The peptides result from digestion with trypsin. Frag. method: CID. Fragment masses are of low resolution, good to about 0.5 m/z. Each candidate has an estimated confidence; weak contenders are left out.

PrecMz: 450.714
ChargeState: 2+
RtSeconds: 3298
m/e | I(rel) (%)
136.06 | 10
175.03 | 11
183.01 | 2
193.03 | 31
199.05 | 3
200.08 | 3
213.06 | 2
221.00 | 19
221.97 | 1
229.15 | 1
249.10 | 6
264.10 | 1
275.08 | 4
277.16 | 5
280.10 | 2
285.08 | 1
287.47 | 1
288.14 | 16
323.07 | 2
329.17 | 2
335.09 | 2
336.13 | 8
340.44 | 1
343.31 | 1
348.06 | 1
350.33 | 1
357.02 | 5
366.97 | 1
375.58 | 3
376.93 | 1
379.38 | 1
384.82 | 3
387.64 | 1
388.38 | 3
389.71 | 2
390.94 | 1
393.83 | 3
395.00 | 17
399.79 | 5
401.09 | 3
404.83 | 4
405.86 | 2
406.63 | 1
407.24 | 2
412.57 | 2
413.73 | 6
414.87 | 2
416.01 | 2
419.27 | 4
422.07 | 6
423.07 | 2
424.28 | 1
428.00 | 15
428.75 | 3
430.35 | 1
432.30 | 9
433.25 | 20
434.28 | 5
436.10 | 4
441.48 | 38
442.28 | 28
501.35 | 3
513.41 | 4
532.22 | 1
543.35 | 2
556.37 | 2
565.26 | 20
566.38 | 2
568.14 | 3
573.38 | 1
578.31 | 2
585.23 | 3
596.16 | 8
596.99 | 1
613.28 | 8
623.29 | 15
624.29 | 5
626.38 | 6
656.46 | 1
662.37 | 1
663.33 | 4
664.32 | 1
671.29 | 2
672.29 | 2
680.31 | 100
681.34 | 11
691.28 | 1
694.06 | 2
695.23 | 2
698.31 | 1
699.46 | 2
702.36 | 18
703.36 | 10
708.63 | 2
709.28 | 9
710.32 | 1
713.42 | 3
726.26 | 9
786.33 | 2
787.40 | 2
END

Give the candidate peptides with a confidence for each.
GYDNYIR - fairly high, 95%

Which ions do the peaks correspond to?
mz,ion
175.03,y(1) +R
288.14,y(2) +I
565.26,y(4) +NY
680.31,y(5) +D
221.00,b(2) +GY
336.13,b(3) +D
613.28,b(5) +NY
726.26,b(6) +I
433.25,y(3)-H2O
663.33,y(5)-NH3
596.16,b(5)-NH3
709.28,b(6)-NH3
193.03,a(2)
585.23,a(5)
441.48,parent-H2O 2+
136.06,imm(Y)
566.38,y(4) isotope
596.99,b(5)-NH3 isotope
664.32,y(5)-NH3 isotope
681.34,y(5) isotope
710.32,b(6)-NH3 isotope

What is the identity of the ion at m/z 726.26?
The signal at m/z 726.26 is annotated b(6): the first 6 residues (GYDNYI), charge 1+.